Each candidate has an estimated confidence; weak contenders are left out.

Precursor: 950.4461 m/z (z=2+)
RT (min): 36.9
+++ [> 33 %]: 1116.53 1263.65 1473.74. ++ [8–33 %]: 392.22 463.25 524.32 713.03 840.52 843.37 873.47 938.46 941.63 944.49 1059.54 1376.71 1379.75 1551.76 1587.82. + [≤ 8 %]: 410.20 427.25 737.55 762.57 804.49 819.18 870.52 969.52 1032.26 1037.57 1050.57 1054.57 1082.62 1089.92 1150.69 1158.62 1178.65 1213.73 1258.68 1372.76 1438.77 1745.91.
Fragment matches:
873.47: y7
944.49: y8
1059.54: y9
1116.53: y10
1263.65: y11
1473.74: y13
737.55: y13²⁺
1587.82: y14
1745.91: y16
427.25: b5
410.20: b5-NH3
938.46: b10-H2O
524.32: b6 or y4
1376.71: y12 or b14
941.63: prec-H2O²⁺
Hits:
#1 GPGTNPIFGDAYADFTTR (confident, 99%)
Elemental formula: C85H122N22O28; Calculated mass: 1898.8799 Da; Share of listed intensity explained: 64%; Cleavages seen: 8 of 17; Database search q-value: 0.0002; Neutral mass: 1898.878 Da

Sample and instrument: Peptides were generated by digestion with trypsin. Instrument: Orbitrap Fusion Lumos. Fragment m/z values are accurate only to about 0.5.